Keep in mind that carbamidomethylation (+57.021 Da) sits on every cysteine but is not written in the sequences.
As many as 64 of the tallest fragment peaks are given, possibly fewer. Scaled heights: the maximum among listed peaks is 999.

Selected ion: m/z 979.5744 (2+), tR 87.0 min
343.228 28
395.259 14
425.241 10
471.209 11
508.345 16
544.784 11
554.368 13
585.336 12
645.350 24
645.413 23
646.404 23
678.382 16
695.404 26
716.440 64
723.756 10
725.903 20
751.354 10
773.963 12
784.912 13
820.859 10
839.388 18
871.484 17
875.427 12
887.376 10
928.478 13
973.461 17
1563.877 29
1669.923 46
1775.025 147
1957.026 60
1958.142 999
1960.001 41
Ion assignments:
343.228  y3+
395.259  b4+
508.345  b5+
645.413  b6+
716.440  b7+
725.903  y13++
1563.877  y14+
1958.142  prec+
Interpretation: AIPLIHALFSEVNPIPVK [0.90]
Modifications: none; Elemental formula: C94H152N22O23; Intensity explained: 67%; Backbone bonds with an ion: 5 of 17; Precursor neutral mass: 1957.134 Da; Order not shown by the fragments: A1-L4, L8-I15, P16-K18

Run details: Protease used: trypsin.